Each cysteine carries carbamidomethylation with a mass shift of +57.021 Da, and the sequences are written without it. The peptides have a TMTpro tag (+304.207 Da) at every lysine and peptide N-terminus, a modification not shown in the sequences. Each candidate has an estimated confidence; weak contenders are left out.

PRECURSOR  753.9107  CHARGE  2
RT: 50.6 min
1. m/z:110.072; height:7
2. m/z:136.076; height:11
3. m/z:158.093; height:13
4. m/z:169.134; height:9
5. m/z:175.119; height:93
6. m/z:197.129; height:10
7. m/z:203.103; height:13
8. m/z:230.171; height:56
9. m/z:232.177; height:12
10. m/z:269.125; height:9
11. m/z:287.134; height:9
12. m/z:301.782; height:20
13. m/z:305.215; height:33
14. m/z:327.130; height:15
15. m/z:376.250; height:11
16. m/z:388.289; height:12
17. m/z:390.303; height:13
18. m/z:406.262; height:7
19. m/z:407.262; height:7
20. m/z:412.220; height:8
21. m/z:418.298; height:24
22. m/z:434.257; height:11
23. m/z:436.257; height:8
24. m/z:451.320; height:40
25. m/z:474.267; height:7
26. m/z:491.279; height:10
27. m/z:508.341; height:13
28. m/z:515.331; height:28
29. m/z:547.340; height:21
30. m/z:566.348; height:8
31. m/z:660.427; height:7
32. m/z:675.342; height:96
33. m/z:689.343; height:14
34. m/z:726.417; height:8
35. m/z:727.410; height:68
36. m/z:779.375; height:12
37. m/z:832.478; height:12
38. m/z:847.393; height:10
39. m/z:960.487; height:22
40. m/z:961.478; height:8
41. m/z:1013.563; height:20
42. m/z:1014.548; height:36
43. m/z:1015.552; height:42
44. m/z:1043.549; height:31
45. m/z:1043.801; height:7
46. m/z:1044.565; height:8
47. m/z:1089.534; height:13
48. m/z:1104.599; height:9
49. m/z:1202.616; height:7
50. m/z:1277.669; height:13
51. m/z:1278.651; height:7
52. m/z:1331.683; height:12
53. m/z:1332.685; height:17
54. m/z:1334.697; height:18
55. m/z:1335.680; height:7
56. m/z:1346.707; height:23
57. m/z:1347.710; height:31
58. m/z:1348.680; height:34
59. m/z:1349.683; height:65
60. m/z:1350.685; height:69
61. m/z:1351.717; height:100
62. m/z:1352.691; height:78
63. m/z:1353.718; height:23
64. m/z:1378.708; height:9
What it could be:
1. IELGDSNAVER, high
Modified residues: only the fixed ones
Chemical formula: C57[13C]7H108N16[15N]2O23
Theoretical neutral mass: 1505.8010 Da
Intensity explained: 30%
Backbone bonds with an ion: 7 of 10
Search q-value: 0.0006
Neutral mass: 1505.807 Da
Annotated peaks:
- 158.093: y1-NH3
- 175.119: y1
- 287.134: y2-NH3
- 305.215: cleaved tag
- 390.303: a1
- 418.298: b1
- 474.267: y4
- 547.340: b2
- 660.427: b3
- 675.342: y6
- 832.478: b5
- 847.393: y8
- 960.487: y9
- 1015.552: b7-H2O
- 1089.534: y10
- 1104.599: b8
- 1332.685: b10

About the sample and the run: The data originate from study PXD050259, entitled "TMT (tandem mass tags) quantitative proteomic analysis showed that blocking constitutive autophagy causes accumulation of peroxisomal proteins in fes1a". Material from Arabidopsis thaliana was analysed. Sample details: material: seedlings; medium: MS solid medium. Protease for the digest: trypsin. Instrument: Q Exactive HF, HCD.